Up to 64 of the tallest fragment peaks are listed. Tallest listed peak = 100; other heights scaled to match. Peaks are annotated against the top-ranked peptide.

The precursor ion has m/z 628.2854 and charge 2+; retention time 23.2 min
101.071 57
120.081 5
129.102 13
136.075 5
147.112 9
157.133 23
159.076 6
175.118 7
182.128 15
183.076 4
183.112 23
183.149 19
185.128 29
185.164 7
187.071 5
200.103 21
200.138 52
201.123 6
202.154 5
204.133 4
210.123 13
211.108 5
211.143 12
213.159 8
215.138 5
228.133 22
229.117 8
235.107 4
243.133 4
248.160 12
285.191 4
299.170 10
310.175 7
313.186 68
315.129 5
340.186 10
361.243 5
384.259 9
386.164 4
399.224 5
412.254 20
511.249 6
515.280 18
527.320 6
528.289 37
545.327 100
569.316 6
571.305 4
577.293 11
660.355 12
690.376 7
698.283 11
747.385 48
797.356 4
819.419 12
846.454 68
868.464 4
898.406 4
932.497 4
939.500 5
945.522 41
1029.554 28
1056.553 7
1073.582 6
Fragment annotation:
* 698.283 = y5+
* 229.117 = b2+
* 175.118 = y1+
* 201.123 = a2+
* 120.081 = immonium F
* 211.108 = b2-H2O+
* 797.356 = y6+
* 898.406 = y7+
What it could be:
1. LDETVSC(cam)EFR	probable
Molecular formula: C52H82N14O20S | Theoretical neutral mass: 1254.5551 Da | Matched intensity: 5% | Bond coverage: 5 of 9 | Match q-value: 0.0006 | Precursor neutral mass: 1254.556 Da | Stretches of unproven order: L1-D2, S6-F9

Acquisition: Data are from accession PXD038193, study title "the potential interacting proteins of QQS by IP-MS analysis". The sample is from Arabidopsis thaliana. The sample: material: anthers; time: flower stage 12-15; genotype: QQS overexpression (35S:QQS-GFP); extract: anti-GFP immunoprecipitation. Peptides were produced with trypsin as the protease. Spectra were recorded on LTQ using HCD fragmentation.